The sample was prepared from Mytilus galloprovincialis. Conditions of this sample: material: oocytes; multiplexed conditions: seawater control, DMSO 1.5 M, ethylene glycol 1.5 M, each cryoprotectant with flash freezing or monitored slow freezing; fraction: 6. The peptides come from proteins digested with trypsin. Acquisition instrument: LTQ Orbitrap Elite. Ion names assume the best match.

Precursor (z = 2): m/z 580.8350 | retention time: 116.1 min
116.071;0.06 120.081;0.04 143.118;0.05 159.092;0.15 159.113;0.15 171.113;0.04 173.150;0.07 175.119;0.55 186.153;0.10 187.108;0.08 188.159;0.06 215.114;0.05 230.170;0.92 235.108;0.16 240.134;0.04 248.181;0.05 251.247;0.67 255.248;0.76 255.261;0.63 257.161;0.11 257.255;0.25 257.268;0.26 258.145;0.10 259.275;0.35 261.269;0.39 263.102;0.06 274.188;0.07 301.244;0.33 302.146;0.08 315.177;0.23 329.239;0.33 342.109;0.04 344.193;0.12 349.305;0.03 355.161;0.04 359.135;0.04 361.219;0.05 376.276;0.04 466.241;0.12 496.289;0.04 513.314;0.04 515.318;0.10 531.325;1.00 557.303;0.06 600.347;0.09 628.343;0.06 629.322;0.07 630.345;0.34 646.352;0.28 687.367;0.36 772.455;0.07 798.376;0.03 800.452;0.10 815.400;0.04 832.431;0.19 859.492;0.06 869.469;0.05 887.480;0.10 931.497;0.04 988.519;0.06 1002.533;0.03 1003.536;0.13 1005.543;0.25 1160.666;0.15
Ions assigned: y1 (175.119), y2 (274.188), y3 (361.219), y5 (531.325), y6 (646.352), y7 (832.431), b1 (329.239), b2 (515.318), b3 (630.345), b4 (687.367), b5 (800.452), b6 (887.480), y2-NH3 (257.161), y3-NH3 (344.193), y5-H2O (513.314), y6-H2O (628.343), y6-NH3 (629.322), y7-NH3 (815.400), b6-H2O (869.469), a1 (301.244), a5 (772.455), a6 (859.492), p (1160.666), internal GLS-H2O (240.134), internal GLS (258.145), internal WN(+0.98)G (359.135), imm. W (159.092), cleaved tag (230.170)
Leading candidate: (+229.16)-VWN(+0.98)GLSVR
Reliability: 99%
Runners-up: none
Modifications: a TMT 6/10/11-plex tag on the N-terminus and deamidation on N3; Chemical formula: C50[13C]4H86N13[15N]O14; Matched intensity: 51%; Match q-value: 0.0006; Protein: Transmembrane protein 59 (MGAL_10B009662, A0A8B6BZN7); Protein's organism: Mytilus galloprovincialis; Order taken from the database: none